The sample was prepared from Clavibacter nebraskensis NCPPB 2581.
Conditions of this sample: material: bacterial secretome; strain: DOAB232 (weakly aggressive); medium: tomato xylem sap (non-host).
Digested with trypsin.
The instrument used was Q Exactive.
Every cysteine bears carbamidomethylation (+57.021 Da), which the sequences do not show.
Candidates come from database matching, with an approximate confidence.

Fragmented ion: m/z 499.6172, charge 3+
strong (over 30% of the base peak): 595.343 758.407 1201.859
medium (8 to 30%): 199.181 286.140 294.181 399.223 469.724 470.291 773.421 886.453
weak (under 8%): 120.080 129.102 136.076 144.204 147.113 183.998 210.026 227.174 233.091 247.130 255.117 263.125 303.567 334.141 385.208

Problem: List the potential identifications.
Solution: {"LILDGVQYSTIFK": 0.99}

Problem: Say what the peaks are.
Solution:
y6 758.407
y5 595.343
y2 294.181
y7 886.453
a2 199.181
int. LDG 286.140
int. ILDG 399.223
imm. Y 136.076
int. LDGV 385.208
b2 227.174
y1-H2O 129.102
y1 147.113
imm. F 120.080

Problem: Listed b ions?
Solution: b2.

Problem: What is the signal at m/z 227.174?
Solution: The peak at m/z 227.174 is the ion b2, which here means the first 2 residues (LI), charge 1+.

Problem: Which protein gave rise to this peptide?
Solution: Sugar ABC transporter, substrate-binding protein (CMN_00839, A0AAI8ZGW6), residues 295 to 307.